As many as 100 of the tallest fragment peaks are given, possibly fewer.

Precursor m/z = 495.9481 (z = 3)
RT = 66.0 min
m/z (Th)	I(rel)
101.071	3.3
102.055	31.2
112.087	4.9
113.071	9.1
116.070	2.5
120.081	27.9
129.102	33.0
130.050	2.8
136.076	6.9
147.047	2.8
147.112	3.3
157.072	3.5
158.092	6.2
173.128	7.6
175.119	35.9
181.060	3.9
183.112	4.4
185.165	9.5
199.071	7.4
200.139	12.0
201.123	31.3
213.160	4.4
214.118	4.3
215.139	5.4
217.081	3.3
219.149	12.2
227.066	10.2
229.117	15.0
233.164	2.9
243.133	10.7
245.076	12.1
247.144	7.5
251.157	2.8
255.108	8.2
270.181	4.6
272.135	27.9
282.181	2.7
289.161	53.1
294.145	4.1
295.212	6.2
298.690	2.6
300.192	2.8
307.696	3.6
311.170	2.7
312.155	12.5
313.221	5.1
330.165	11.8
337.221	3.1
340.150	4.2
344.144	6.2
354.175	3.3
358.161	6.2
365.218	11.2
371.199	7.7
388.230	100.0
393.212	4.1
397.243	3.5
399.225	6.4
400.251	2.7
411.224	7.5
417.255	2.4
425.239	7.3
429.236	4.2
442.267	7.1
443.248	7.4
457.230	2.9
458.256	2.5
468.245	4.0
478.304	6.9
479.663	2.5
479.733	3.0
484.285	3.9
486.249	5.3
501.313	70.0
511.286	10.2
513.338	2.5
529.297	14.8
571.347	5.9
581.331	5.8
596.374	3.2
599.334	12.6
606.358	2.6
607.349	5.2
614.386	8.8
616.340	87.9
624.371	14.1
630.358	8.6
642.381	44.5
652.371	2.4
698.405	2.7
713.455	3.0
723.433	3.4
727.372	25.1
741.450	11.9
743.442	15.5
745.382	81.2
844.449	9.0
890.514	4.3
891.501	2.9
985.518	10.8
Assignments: 175.119 is y1 | 289.161 is y2 | 388.230 is y3 | 201.123 is b2 | 158.092 is y1-NH3 | 272.135 is y2-NH3 | 371.199 is y3-NH3 | 183.112 is b2-H2O | 173.128 is a2 | 311.170 is internal PNV | 112.087 is immonium R-NH3
Candidate sequences:
1. LSRRSISSPNVNR (confidence 95%)
Molecular formula: C60H108N24O20; Error: +3.6 ppm; Cleavages seen: 4 of 12; Species: Homo sapiens; Observed mass: 1484.822 Da; Order not shown by the fragments: L1-S2, R3-N10

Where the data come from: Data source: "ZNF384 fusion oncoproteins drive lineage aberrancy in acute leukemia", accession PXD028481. The sample was taken from Homo sapiens. Protease used: trypsin. Spectra were recorded on Q Exactive using HCD fragmentation.